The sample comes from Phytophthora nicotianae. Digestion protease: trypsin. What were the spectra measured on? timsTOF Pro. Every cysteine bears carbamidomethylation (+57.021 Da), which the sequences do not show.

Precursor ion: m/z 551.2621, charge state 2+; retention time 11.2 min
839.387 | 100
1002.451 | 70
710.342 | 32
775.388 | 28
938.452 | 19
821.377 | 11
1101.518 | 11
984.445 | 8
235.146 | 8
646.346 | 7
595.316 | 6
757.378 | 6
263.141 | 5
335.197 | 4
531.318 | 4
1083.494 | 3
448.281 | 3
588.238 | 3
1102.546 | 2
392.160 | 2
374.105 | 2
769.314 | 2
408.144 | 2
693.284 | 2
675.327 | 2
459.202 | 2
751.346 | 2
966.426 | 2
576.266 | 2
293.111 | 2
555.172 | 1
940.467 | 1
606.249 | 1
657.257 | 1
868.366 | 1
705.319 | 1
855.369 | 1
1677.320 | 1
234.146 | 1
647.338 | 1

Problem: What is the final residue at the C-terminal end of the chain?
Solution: The residue is lysine (K).

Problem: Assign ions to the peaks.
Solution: 234.146 = y(2) +SK; 335.197 = y(3) +T; 448.281 = y(4) +L; 595.316 = y(5) +M[+15.9949]; 710.342 = y(6) +D; 839.387 = y(7) +E; 1002.451 = y(8) +Y; 263.141 = b(2) +VY; 531.318 = y(5)-CH4SO; 646.346 = y(6)-CH4SO; 775.388 = y(7)-CH4SO; 821.377 = y(7)-H2O; 938.452 = y(8)-CH4SO; 984.445 = y(8)-H2O; 235.146 = a(2); 1101.518 = p; 408.144 = internal YED

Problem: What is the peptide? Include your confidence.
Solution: VYEDM[+15.9949]LTSK - very high

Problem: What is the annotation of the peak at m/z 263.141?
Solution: At m/z 263.141 the ion is b(2), which denotes the first 2 residues (VY), charge 1+.